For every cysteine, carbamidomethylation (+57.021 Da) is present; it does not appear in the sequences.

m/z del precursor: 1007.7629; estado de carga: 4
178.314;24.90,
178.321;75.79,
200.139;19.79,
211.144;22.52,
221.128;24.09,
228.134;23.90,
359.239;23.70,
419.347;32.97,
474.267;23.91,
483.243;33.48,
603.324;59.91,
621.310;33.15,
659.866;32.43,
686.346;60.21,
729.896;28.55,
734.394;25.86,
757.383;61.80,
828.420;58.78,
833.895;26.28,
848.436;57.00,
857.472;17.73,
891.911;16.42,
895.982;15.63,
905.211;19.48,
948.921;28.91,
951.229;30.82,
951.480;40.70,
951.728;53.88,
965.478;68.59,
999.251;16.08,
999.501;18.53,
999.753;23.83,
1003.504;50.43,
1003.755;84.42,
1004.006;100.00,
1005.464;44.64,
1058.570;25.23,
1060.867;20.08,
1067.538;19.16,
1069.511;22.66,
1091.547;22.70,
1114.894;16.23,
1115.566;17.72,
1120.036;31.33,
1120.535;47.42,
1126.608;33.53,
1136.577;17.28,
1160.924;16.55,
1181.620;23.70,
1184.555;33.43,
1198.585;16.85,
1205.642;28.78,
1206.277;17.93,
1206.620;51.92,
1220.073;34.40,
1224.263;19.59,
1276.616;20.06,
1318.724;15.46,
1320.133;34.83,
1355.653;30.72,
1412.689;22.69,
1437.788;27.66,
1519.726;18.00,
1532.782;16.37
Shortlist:
1. NIGQHALNPLFIASLAETKLDDIAEECVHAAPDDLAR (confidence 0.50)
2. NIGQHALNPLFIASIAETKLDDIAEECVHAAPDDLAR (confidence 0.50)
Measured neutral mass: 4027.022 Da
Assigned peaks under the best match: 200.139 is a2, 211.144 is internal PL, 228.134 is b2, 359.239 is y3, 474.267 is y4, 483.243 is y9^2+, 603.324 is b11^2+, 621.310 is b6, 659.866 is b12^2+, 686.346 is y6, 729.896 is b14-H2O^2+, 734.394 is b7, 757.383 is y7, 828.420 is y8, 833.895 is y15^2+, 848.436 is b8, 948.921 is y17^2+, 965.478 is y9, 1003.504 is precursor-NH3^4+, 1003.755 is precursor-NH3^4+ M+1, 1004.006 is precursor-NH3^4+ M+2, 1005.464 is y18^2+, 1058.570 is b10, 1060.867 is y29^3+, 1067.538 is b29^3+, 1069.511 is y19^2+, 1114.894 is b31^3+, 1120.036 is y20^2+, 1120.535 is y20^2+ M+1, 1136.577 is y31^3+, 1181.620 is b22^2+, 1184.555 is y21^2+, 1205.642 is b11, 1220.073 is y22^2+, 1276.616 is y23^2+, 1318.724 is b12, 1320.133 is y24^2+, 1355.653 is y25^2+

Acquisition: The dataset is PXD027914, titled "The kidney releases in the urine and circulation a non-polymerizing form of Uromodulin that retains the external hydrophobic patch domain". Recorded for this sample: organism: Homo sapiens; method: Orbitrap Fusion Lumos, trypsin digest, EThcD. The enzyme used for digestion was trypsin. Spectra were acquired by HCD fragmentation.